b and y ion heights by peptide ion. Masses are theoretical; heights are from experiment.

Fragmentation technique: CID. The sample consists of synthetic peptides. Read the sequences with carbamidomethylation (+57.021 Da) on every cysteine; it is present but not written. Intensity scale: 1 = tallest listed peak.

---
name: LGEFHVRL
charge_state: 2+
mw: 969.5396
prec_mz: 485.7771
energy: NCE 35
mzs: [171.113, 262.669, 288.203, 300.155, 336.203, 387.271, 400.724, 420.230, 429.235, 447.224, 524.330, 584.283, 671.399, 683.351, 800.441, 839.452, 857.463]
intensities: [0.060, 0.050, 0.190, 0.110, 0.110, 0.240, 0.130, 0.560, 1.000, 0.050, 0.360, 0.110, 0.270, 0.120, 0.060, 0.130, 0.070]
ion: ["b2", "y4^2", "y2", "b3", "y5^2", "y3", "y6^2", "b7^2", "y7^2", "b4", "y4", "b5", "y5", "b6", "y6", "b7", "y7"]

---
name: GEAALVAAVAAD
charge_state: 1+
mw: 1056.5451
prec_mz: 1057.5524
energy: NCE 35
mzs: [541.298, 612.335, 683.372, 782.441, 853.478, 924.515]
intensities: [0.040, 0.080, 0.320, 0.780, 0.860, 1.000]
ion: ["b6", "b7", "b8", "b9", "b10", "b11"]

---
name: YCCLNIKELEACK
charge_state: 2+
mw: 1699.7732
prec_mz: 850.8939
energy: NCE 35
mzs: [307.143, 324.101, 375.179, 378.181, 439.226, 476.723, 484.132, 495.768, 507.223, 541.244, 552.790, 597.216, 609.332, 620.307, 662.307, 689.347, 697.826, 711.259, 749.350, 769.362, 777.841, 824.343, 877.445, 952.438, 990.529, 1081.480, 1104.572, 1194.565, 1217.656, 1323.607, 1377.687, 1394.644, 1537.717, 1554.675]
intensities: [0.270, 0.210, 0.020, 0.430, 0.010, 0.020, 0.210, 0.010, 0.290, 0.040, 0.030, 0.290, 0.060, 0.480, 0.050, 0.700, 0.030, 0.220, 0.630, 0.530, 0.070, 0.540, 1.000, 0.050, 0.380, 0.240, 0.730, 0.210, 0.360, 0.340, 0.450, 0.200, 0.020, 0.080]
ion: ["y2", "b2", "y6^2", "y3", "y7^2", "b7^2", "b3", "y8^2", "y4", "b8^2", "y9^2", "b4", "y10^2", "y5", "b10^2", "y11^2", "b11^2", "b5", "y6", "y12^2", "b12^2", "b6", "y7", "b7", "y8", "b8", "y9", "b9", "y10", "b10", "y11", "b11", "y12", "b12"]

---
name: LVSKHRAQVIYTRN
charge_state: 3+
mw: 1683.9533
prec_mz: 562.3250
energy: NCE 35
mzs: [213.160, 300.192, 361.227, 383.216, 390.210, 396.746, 428.287, 447.246, 460.775, 510.309, 553.273, 629.344, 648.383, 666.357, 693.392, 736.908, 765.425, 786.442, 893.484, 920.542, 964.521]
intensities: [0.044, 0.022, 0.022, 0.011, 0.022, 0.022, 0.033, 0.022, 0.077, 0.099, 0.275, 0.714, 0.011, 0.066, 0.198, 1.000, 0.044, 0.088, 0.022, 0.033, 0.011]
ion: ["b2", "b3", "b6^2", "y6^2", "y3", "b7^2", "b4", "y7^2", "b8^2", "b9^2", "y4", "y10^2", "b11^2", "y5", "y11^2", "y12^2", "y6", "y13^2", "y7", "b8", "y8"]

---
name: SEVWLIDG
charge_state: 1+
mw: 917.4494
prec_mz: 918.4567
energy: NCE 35
mzs: [316.150, 417.234, 502.230, 603.314, 615.314, 702.382, 728.398, 843.425]
intensities: [0.030, 0.030, 0.100, 0.110, 0.520, 0.030, 1.000, 0.400]
ion: ["b3", "y4", "b4", "y5", "b5", "y6", "b6", "b7"]

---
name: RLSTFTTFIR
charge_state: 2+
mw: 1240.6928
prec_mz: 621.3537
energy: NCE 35
mzs: [175.119, 270.192, 288.203, 357.224, 404.222, 435.271, 458.272, 477.756, 486.761, 534.298, 536.319, 543.303, 605.341, 637.367, 706.388, 784.435, 807.436, 885.483, 954.504, 972.515, 1067.588, 1085.599]
intensities: [0.090, 0.050, 0.090, 0.040, 0.030, 0.110, 0.090, 0.030, 0.080, 0.030, 0.160, 0.050, 0.220, 0.160, 0.180, 0.200, 0.500, 0.180, 1.000, 0.750, 0.880, 0.790]
ion: ["y1", "b2", "y2", "b3", "b7^2", "y3", "b4", "b8^2", "y8^2", "b9^2", "y4", "y9^2", "b5", "y5", "b6", "y6", "b7", "y7", "b8", "y8", "b9", "y9"]

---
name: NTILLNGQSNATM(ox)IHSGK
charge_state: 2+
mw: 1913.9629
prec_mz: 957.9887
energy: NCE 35
mzs: [291.166, 329.182, 428.225, 442.266, 487.740, 531.256, 541.309, 555.350, 595.285, 623.796, 669.393, 680.817, 688.345, 726.414, 737.359, 789.392, 793.901, 812.909, 850.443, 854.473, 856.425, 860.429, 884.936, 900.967, 941.505, 974.472, 1055.548, 1061.504, 1126.585, 1189.563, 1227.633, 1246.584, 1360.627, 1374.668, 1473.711, 1487.752, 1586.796, 1624.811, 1711.843, 1768.865]
intensities: [0.056, 0.250, 0.389, 0.167, 0.056, 0.056, 0.222, 0.250, 0.528, 0.139, 0.139, 0.194, 0.278, 0.167, 0.250, 0.361, 0.500, 0.139, 0.500, 0.167, 0.111, 0.417, 0.167, 0.333, 0.333, 0.194, 0.194, 0.528, 0.194, 0.167, 0.194, 0.944, 1.000, 0.111, 0.472, 0.194, 0.222, 0.278, 0.083, 0.111]
ion: ["y3", "b3", "y4", "b4", "y9^2", "y10^2", "y5", "b5", "y11^2", "y12^2", "b6", "y13^2", "y6", "b7", "y14^2", "y7", "y15^2", "b15^2", "y16^2", "b8", "b16^2", "y8", "b17^2", "y17^2", "b9", "y9", "b10", "y10", "b11", "y11", "b12", "y12", "y13", "b13", "y14", "b14", "y15", "b15", "b16", "b17"]